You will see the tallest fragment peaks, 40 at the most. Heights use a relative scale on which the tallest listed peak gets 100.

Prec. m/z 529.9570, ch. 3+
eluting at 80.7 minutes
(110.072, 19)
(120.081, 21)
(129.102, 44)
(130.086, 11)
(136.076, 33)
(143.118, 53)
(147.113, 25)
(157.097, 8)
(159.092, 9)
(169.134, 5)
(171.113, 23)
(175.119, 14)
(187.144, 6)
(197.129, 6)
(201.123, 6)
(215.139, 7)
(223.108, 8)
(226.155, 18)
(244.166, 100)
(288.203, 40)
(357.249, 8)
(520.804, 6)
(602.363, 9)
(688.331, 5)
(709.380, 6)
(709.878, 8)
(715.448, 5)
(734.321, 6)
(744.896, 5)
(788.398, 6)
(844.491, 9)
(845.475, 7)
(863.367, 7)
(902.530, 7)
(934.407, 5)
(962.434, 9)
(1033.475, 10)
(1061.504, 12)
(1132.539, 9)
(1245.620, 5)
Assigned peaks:
147.113 y1+
244.166 y2+
357.249 y3+
902.530 y8+
709.380 y12++
744.896 y13++
171.113 b2+
1033.475 b9+
1132.539 b10+
129.102 y1-H2O+
130.086 y1-NH3+
226.155 y2-H2O+
143.118 a2+
110.072 imm. H
120.081 imm. F
136.076 imm. Y
709.878 y12++ 13C
Putative peptide: VASYQHFAEVVIPK, probability 0.99
Modifications: none
Molecular formula: C75H114N18O20
Error: +2.2 ppm
Cleavages seen: 8 of 13
Organism: Nematostella vectensis

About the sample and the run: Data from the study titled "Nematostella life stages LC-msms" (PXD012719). Species of origin: Nematostella vectensis. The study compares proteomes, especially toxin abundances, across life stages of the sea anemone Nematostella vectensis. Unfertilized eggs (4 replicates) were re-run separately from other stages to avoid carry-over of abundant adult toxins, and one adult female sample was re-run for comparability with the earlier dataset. The sample was digested using trypsin. Note that the data were acquired on Q Exactive with HCD fragmentation.